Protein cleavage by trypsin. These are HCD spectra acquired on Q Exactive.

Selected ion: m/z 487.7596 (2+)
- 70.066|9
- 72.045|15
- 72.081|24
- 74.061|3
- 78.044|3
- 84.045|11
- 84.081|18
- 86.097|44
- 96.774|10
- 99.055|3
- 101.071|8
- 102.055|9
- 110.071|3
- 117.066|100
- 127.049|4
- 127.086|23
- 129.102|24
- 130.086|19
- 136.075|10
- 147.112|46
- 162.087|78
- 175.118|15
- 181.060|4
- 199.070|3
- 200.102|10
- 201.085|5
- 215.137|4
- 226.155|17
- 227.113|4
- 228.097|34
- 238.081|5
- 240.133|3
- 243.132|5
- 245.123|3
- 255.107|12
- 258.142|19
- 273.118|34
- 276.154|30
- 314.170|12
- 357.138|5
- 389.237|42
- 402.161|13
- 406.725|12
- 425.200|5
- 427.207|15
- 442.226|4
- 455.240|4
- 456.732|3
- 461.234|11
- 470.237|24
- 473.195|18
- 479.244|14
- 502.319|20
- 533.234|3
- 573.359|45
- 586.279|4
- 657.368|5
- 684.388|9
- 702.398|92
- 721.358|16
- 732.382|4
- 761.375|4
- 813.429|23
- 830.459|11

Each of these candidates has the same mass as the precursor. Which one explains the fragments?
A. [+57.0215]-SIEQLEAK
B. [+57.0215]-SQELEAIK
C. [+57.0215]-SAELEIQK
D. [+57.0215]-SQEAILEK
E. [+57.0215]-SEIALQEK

(D)
Count of matched b and y ions: 3 for A, 6 for B, 2 for C, 11 for D and 3 for E.

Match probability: 0.90
Fragment ions:
84.045: imm. E-H2O
84.081: imm. K-NH3
86.097: imm. L/I
101.071: imm. Q
102.055: imm. E
117.066: a1
129.102: y1-H2O
130.086: y1-NH3
147.112: y1
201.085: internal EA
215.137: internal LE-CO
243.132: internal LE
245.123: a2
255.107: b2-H2O
258.142: y2-H2O
273.118: b2
276.154: y2
314.170: internal EAI
389.237: y3
402.161: b3
406.725: y7-H2O²⁺
442.226: internal QEAI
473.195: b4
479.244: precursor-NH3²⁺
502.319: y4
573.359: y5
586.279: b5
684.388: y6-H2O
702.398: y6
813.429: y7-NH3
830.459: y7